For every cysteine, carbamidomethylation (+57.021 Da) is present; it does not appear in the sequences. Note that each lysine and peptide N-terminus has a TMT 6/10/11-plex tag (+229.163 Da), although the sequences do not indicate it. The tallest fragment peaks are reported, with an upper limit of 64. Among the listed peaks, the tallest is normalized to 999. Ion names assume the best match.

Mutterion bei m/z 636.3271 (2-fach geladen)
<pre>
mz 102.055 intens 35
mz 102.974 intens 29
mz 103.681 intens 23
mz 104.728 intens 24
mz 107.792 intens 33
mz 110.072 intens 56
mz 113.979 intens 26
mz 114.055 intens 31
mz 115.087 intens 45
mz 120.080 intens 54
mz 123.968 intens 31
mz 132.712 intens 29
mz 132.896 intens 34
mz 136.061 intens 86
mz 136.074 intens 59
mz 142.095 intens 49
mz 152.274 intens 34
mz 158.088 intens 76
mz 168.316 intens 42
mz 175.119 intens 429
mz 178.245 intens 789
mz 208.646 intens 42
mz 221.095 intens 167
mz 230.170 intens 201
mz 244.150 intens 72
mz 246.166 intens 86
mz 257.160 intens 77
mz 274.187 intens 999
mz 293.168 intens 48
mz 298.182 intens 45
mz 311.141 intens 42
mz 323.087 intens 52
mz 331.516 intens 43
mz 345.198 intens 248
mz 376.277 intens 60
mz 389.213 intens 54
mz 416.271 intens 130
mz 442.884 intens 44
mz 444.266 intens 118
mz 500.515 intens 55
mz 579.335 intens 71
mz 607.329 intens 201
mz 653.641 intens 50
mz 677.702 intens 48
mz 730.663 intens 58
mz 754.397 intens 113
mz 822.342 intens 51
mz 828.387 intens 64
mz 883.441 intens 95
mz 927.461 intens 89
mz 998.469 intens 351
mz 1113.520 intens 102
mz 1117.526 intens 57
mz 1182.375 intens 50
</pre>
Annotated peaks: 175.12 y1 | 274.19 y2 | 389.21 y3 | 828.39 y6 | 927.46 y7 | 345.20 b1 | 444.27 b2 | 607.33 b3 | 754.40 b4 | 883.44 b5 | 998.47 b6 | 257.16 y2-17 | 416.27 a2 | 579.34 a3 | 311.14 internal-YF | 102.06 Imm-E | 120.08 Imm-F | 136.07 Imm-Y | 230.17 tag ion
Proposed peptide: DVYFEDVR (prob. 0.99)
Modified residues: only the fixed ones
Formula: C55[13C]4H87N12[15N]O18
Neutral mass: 1270.640 Da

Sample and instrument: Organism(s): Homo sapiens. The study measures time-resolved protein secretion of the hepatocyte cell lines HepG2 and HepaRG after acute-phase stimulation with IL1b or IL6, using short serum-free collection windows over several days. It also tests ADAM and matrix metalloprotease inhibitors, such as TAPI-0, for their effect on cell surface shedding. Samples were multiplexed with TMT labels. Sample details: material: secretome (cell culture supernatant). Peptides were produced with trypsin as the protease. Instrument: Q Exactive.